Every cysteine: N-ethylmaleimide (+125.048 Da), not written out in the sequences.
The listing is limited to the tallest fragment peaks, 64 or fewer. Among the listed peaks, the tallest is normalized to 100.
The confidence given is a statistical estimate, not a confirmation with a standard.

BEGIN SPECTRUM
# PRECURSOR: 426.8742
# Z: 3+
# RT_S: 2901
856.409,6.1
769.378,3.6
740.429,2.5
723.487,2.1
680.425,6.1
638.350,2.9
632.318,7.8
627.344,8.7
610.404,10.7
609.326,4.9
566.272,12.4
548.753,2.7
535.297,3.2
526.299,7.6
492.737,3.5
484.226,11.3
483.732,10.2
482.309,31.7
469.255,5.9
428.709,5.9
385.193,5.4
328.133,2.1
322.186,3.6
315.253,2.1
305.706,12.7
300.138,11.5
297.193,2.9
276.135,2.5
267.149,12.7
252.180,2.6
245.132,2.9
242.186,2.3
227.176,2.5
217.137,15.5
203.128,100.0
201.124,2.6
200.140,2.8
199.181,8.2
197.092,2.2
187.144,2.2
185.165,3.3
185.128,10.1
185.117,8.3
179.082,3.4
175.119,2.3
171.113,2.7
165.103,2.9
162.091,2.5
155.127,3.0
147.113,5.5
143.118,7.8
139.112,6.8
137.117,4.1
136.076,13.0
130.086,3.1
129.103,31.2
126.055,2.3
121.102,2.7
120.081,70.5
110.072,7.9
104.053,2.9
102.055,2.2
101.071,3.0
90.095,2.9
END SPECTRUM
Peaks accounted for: 185.128 (y_1 +R[+10.0083]), 322.186 (y_2 +H), 469.255 (y_3 +F), 632.318 (y_4 +Y), 769.378 (y_5 +H), 385.193 (y_5 2+), 856.409 (y_6 +S), 428.709 (y_6 2+), 492.737 (y_7 2+ +Q), 566.272 (y_8 2+ +F), 483.732 (y_7-H2O 2+), 484.226 (y_7-NH3 2+), 267.149 (a_2), 101.071 (Imm-Q), 110.072 (Imm-H), 120.081 (Imm-F), 136.076 (Imm-Y)
Candidate: FFQSHYFHR[+10.0083] (99%)
Theoretical neutral mass: 1277.5969 Da; Error: +3.0 ppm; Matched intensity: 35%; Cleavages seen: 8 of 8; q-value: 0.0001; Observed mass: 1277.601 Da; Stretches of unproven order: none

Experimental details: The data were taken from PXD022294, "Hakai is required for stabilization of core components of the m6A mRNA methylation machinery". The sample comes from Drosophila melanogaster. Sample conditions: strain: S2R+; material: cells; silac mix: Hakai knockdown (heavy) vs lacZ control knockdown (light), forward. Digestion protease: trypsin. Instrument used: Q Exactive Plus. Fragmentation used: HCD.